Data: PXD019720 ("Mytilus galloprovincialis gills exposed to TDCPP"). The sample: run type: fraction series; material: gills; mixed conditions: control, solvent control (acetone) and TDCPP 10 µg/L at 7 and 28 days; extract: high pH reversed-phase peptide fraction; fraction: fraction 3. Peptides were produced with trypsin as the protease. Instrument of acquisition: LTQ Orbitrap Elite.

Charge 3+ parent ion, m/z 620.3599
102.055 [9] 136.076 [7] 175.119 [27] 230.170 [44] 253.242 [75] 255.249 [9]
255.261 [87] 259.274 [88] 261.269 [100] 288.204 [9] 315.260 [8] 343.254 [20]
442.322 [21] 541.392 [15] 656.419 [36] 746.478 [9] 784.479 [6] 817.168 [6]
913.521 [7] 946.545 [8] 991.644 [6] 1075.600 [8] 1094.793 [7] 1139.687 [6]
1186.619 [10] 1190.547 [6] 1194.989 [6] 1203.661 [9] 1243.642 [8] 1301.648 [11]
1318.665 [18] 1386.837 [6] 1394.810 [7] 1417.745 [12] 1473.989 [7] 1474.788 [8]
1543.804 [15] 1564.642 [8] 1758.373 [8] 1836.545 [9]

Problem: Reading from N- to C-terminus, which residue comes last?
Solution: That is arginine (R).

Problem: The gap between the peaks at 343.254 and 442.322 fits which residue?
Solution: That is a gap of 99.068, so it matches valine (V) (residue mass 99.068).

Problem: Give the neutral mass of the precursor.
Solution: 1858.058 Da. Working: subtract the proton mass 1.00728 from the m/z, then multiply by 3.

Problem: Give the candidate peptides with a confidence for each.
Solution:
1. [TMT6plex]-LVVDQEEADK[TMT6plex]VR, 99%

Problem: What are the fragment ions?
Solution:
ion	m/z
cleaved tag	230.170
b4+	656.419
y1+	175.119
b2+	442.322
b1+	343.254
y9+	1318.665
b3+	541.392
y10+	1417.745
y9-NH3+	1301.648
y8-NH3+	1186.619
y8+	1203.661
y4+	746.478
immonium E	102.055
a1+	315.260
y7+	1075.600
y6+	946.545
b6+	913.521
b5+	784.479